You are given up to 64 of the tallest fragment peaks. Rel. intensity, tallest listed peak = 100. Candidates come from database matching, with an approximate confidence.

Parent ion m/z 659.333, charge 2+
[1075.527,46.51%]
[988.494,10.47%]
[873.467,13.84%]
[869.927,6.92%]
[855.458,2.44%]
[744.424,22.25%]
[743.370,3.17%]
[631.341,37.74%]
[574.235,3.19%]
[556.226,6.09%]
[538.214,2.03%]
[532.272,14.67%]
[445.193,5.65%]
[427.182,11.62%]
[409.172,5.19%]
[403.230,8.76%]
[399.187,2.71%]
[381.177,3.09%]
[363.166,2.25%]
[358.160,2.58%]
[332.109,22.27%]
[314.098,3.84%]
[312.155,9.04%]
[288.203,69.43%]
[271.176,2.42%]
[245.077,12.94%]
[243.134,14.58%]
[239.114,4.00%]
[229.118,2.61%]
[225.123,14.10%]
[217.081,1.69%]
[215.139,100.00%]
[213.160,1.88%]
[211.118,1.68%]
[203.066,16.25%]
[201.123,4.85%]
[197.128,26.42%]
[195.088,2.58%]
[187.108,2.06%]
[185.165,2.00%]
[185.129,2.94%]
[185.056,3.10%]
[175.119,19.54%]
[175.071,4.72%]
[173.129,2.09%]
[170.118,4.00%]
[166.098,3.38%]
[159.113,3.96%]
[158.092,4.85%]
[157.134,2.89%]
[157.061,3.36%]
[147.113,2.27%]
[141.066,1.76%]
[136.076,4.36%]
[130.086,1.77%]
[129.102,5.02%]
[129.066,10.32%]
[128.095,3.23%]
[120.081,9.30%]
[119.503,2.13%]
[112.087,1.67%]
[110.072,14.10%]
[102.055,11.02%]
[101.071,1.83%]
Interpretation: EISDEIVEN(deam)IR
ID confidence: high, 99%
Modifications: deamidation on N9; Molecular formula: C55H92N14O23; Backbone bonds with an ion: 9 of 10; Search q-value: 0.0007; Protein match: D-3-phosphoglycerate dehydrogenase (Cthe_3035, A3DJV2); Protein positions: 366-376; Species: Acetivibrio thermocellus
What each peak is:
[1075.527,46.51%] "y9"
[988.494,10.47%] "y8"
[873.467,13.84%] "y7"
[869.927,6.92%] "?"
[855.458,2.44%] "y7-H2O"
[744.424,22.25%] "y6"
[743.370,3.17%] "?"
[631.341,37.74%] "y5"
[574.235,3.19%] "b5"
[556.226,6.09%] "b5-H2O"
[538.214,2.03%] "?"
[532.272,14.67%] "y4"
[445.193,5.65%] "b4"
[427.182,11.62%] "b4-H2O"
[409.172,5.19%] "?"
[403.230,8.76%] "y3"
[399.187,2.71%] "?"
[381.177,3.09%] "?"
[363.166,2.25%] "?"
[358.160,2.58%] "internal DEI"
[332.109,22.27%] "internal SDE"
[314.098,3.84%] "internal SDE-H2O"
[312.155,9.04%] "b3-H2O"
[288.203,69.43%] "y2"
[271.176,2.42%] "y2-NH3"
[245.077,12.94%] "internal DE"
[243.134,14.58%] "b2"
[239.114,4.00%] "?"
[229.118,2.61%] "internal VE"
[225.123,14.10%] "b2-H2O"
[217.081,1.69%] "internal DE-CO"
[215.139,100.00%] "a2"
[213.160,1.88%] "internal IV"
[211.118,1.68%] "?"
[203.066,16.25%] "internal SD"
[201.123,4.85%] "internal IS"
[197.128,26.42%] "?"
[195.088,2.58%] "?"
[187.108,2.06%] "?"
[185.165,2.00%] "internal IV-CO"
[185.129,2.94%] "?"
[185.056,3.10%] "internal SD-H2O"
[175.119,19.54%] "y1"
[175.071,4.72%] "internal SD-CO"
[173.129,2.09%] "internal IS-CO"
[170.118,4.00%] "?"
[166.098,3.38%] "?"
[159.113,3.96%] "?"
[158.092,4.85%] "y1-NH3"
[157.134,2.89%] "?"
[157.061,3.36%] "?"
[147.113,2.27%] "?"
[141.066,1.76%] "?"
[136.076,4.36%] "?"
[130.086,1.77%] "?"
[129.102,5.02%] "?"
[129.066,10.32%] "?"
[128.095,3.23%] "?"
[120.081,9.30%] "?"
[119.503,2.13%] "?"
[112.087,1.67%] "immonium R-NH3"
[110.072,14.10%] "?"
[102.055,11.02%] "a1"
[101.071,1.83%] "?"

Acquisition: Proteins were digested with trypsin. Mass spectrometer Q Exactive, fragmentation HCD.